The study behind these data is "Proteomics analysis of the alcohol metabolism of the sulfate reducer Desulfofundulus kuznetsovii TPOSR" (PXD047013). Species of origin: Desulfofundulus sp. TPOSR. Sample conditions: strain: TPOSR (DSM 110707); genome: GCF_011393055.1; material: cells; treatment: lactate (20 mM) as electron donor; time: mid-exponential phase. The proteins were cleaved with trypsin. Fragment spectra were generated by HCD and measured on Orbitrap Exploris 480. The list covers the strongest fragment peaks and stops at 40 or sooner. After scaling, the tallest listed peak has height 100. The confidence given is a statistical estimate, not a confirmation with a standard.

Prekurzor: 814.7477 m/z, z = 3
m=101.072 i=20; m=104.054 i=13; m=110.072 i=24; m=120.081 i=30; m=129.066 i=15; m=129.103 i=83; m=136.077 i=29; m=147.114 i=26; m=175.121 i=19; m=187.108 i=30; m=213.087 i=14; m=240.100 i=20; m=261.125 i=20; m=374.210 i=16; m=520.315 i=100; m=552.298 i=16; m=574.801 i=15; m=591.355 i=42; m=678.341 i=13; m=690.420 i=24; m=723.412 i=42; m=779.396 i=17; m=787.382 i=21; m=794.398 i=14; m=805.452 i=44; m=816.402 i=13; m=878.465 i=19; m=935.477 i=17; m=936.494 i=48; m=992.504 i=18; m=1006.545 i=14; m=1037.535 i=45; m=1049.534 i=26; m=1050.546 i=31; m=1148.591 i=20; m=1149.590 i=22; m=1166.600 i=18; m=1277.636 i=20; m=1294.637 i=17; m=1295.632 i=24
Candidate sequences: unknown